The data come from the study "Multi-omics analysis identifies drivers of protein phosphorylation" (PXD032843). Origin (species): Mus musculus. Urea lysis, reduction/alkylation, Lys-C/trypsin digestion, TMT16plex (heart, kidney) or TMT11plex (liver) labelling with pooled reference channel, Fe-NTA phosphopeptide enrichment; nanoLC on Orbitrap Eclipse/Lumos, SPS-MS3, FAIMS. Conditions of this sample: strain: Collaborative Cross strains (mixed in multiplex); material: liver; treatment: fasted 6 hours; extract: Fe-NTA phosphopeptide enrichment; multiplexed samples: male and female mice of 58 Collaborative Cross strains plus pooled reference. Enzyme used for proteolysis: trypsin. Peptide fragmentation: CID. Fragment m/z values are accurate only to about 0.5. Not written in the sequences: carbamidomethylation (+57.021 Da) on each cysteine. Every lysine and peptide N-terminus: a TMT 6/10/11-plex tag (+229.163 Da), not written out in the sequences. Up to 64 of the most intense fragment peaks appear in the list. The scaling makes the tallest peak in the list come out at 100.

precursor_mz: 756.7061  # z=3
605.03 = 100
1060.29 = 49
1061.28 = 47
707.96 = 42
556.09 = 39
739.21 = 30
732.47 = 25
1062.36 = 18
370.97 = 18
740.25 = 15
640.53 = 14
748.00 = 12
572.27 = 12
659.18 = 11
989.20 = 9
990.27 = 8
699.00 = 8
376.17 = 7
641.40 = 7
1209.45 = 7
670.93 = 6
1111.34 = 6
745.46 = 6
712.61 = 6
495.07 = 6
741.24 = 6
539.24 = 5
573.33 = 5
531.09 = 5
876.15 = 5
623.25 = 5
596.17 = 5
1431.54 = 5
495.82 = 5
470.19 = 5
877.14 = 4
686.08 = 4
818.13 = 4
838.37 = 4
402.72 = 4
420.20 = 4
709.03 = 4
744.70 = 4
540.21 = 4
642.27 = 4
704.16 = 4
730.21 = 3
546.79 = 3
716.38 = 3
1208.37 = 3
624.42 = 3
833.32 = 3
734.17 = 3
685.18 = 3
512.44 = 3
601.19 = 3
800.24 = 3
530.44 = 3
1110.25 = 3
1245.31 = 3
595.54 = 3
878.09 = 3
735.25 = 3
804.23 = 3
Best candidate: EQNCDLAPSGEVS[+79.9663]PVK
Confidence: 99%
Modifications: phosphorylation on S13
Calculated mass: 2267.0911 Da
Intensity explained: 44%
Backbone bonds with an ion: 9 of 15
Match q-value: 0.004
Protein match: Microprocessor complex subunit DGCR8 (Dgcr8, Q9EQM6)
Neutral mass: 2267.096 Da
Order not fixed by the main ion series: E1-N3, C4-D5, S9-E11, P14-V15
Peak annotations: {"376.17": "y1", "572.27": "y3", "739.21": "y4", "838.37": "y5", "1111.34": "y8", "556.09": "y8++", "1208.37": "y9", "605.03": "y9++", "640.53": "y10++", "601.19": "b3", "876.15": "b5", "989.20": "b6", "1060.29": "b7", "573.33": "y3 13C"}